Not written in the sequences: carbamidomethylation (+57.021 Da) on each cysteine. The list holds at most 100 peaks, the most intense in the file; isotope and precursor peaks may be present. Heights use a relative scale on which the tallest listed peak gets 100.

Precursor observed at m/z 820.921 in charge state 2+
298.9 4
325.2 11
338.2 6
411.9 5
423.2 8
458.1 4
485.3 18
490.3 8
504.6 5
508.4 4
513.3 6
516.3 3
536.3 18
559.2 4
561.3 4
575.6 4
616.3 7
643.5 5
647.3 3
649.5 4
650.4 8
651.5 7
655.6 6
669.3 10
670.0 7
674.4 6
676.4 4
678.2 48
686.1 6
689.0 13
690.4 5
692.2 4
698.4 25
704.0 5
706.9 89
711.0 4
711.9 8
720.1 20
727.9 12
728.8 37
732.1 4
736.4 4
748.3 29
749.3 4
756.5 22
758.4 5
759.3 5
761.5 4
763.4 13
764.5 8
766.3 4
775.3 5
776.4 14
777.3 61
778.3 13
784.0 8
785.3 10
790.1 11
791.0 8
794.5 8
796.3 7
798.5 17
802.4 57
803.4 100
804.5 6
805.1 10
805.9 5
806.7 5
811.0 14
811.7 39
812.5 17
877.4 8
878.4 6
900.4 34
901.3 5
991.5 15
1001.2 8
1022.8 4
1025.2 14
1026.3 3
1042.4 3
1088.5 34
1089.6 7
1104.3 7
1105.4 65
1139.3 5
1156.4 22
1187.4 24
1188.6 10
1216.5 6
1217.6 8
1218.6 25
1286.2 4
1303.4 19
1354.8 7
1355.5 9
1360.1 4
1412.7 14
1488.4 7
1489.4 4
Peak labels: 338.2 = y3 | 423.2 = b4 | 485.3 = y4 | 508.4 = a5 | 536.3 = b5 | 616.3 = y5 | 650.4 = b6 | 678.2 = y11++ | 728.8 = y12++ | 763.4 = y6 | 764.5 = y6 iso1 | 776.4 = y13-H2O++ | 785.3 = y13++ | 811.7 = prec-H2O++ | 877.4 = y7 | 991.5 = y8 | 1025.2 = b9 | 1026.3 = b9 iso1 | 1105.4 = y9 | 1156.4 = b10 | 1218.6 = y10 | 1303.4 = b11 | 1355.5 = y11
Best hit: AITHLNNNFMFGQK[+6.0201] (prob. 99%)
Modified residues: a heavy SILAC label on K14 | Monoisotopic mass: 1639.8236 Da | Bond coverage: 11 of 13 | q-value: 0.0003 | From protein: Heterogeneous nuclear ribonucleoprotein L (Hnrnpl, Q8R081) | Observed mass: 1639.827 Da | Stretches of unproven order: G12-K14

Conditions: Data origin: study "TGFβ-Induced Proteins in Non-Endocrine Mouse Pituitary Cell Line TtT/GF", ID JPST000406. In terms of species, the sample is from Mus musculus. Experimental condition: strain: TtT/GF; material: cultured cells; silac mix: vehicle (light) and TGFβ (heavy); fraction: fraction 22. Protease for the digest: trypsin. Measurements were performed with LTQ Orbitrap as the instrument. Fragments were measured at unit resolution, so match them within 0.5 m/z.